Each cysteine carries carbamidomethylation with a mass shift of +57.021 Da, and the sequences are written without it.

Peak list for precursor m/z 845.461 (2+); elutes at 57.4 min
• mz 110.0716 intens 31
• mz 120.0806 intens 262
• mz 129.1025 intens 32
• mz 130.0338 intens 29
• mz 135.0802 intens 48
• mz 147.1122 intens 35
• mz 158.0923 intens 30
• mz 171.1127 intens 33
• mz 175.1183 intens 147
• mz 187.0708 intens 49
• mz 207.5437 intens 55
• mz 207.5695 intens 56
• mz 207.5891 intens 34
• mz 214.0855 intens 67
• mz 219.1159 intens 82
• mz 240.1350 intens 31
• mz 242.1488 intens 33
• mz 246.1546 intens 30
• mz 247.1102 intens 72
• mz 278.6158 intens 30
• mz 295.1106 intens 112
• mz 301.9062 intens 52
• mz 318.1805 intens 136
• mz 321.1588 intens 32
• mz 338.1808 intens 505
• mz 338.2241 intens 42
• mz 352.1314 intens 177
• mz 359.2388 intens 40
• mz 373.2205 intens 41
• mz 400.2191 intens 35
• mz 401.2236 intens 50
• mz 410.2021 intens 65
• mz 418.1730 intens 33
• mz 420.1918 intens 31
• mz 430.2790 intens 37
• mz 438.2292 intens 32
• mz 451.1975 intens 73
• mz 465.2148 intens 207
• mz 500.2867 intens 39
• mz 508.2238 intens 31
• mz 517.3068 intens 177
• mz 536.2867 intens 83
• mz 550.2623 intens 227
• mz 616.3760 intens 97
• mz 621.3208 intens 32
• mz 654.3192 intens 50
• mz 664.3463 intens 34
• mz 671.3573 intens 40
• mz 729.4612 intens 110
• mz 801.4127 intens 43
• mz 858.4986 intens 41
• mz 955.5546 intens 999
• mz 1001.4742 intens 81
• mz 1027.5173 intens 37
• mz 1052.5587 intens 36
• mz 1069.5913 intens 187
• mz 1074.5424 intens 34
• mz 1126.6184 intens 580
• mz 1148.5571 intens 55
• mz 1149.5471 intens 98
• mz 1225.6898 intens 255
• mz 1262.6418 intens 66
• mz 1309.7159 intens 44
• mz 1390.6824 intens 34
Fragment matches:
120.0806  Imm-F
158.0923  y_1-NH3
171.1127  b_2
175.1183  y_1
219.1159  int. M[Oxidation]V-CO
246.1546  y_2
247.1102  int. M[Oxidation]V
295.1106  int. FM[Oxidation]
318.1805  b_3
352.1314  int. GFM[Oxidation]
359.2388  y_3
418.1730  int. M[Oxidation]VGN
430.2790  y_4
451.1975  int. GFM[Oxidation]V
465.2148  b_4
500.2867  y_5-NH3
517.3068  y_5
616.3760  y_6
729.4612  y_7
858.4986  y_8
955.5546  y_9
1052.5587  y_10-NH3
1069.5913  y_10
1126.6184  y_11
1225.6898  y_12
Proposed peptide: IGFM[Oxidation]VGNPELVSALAR
Probability: 90%
Backbone bonds with an ion: 14 of 15
Neutral mass: 1688.907 Da
Stretches of unproven order: I1-G2

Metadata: The sample was digested using trypsin. Fragmentation was carried out by HCD, with Q Exactive as the instrument.